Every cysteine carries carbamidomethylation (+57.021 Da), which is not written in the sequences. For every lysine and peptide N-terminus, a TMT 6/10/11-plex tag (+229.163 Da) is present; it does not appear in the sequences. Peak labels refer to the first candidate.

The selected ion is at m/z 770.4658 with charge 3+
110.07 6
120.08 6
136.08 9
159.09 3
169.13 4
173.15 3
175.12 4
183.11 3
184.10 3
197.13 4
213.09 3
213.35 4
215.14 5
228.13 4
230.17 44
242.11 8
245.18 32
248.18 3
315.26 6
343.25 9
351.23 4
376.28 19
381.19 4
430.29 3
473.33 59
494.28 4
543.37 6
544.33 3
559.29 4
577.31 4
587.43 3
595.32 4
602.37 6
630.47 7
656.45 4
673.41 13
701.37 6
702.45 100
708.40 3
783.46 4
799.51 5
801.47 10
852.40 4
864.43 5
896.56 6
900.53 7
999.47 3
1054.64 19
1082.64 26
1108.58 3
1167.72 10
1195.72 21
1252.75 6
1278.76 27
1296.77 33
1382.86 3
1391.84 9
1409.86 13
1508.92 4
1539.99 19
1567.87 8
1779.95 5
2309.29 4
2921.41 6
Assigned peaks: b2+ at 702.45, y2+ at 473.33, tag ion at 230.17, b7+ at 1296.77, b7-H2O+ at 1278.76, b5+ at 1082.64, b6+ at 1195.72, y1+ at 376.28, a5+ at 1054.64, y4+ at 673.41, b8+ at 1409.86, y5+ at 801.47, a6+ at 1167.72, b8-H2O+ at 1391.84, y6+ at 900.53, b4+ at 896.56, y3+ at 602.37, int IT at 215.14, b3+ at 799.51, int PPW at 381.19, b9+ at 1508.92, int IT-H2O at 197.13, int PPWIT at 595.32, int PPWI at 494.28, int VQ at 228.13, y5-H2O+ at 783.46, int PPWITL at 708.40, b1+ at 587.43, immonium W at 159.09, int DP at 213.09
Leading candidate: KDPPWITLVQAEPK
Probability correct: 99%
Next best: none
Chemical formula: C100[13C]12H180N21[15N]3O27
Calculated mass: 2308.3763 Da
Precursor mass error: -0.3 ppm
Intensity explained: 70%
Bonds covered: 13 of 13
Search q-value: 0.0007
Source protein: MICAL-like protein 1 (MICALL1, Q8N3F8)
Residues: 367-380
Species: Homo sapiens
Measured neutral mass: 2308.376 Da
Residues the ladder does not order: none

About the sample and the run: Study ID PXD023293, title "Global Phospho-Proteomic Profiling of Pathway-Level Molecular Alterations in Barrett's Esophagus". Sample origin: Homo sapiens. Recorded for this sample: material: esophageal biopsy; multiplexed: Barrett's esophagus, paired adjacent normal and non-Barrett's control biopsies. Digest: trypsin. Acquisition was done on Q Exactive HF-X. Multiply charged fragments may be listed at their singly charged m/z, since the data were charge-deconvoluted.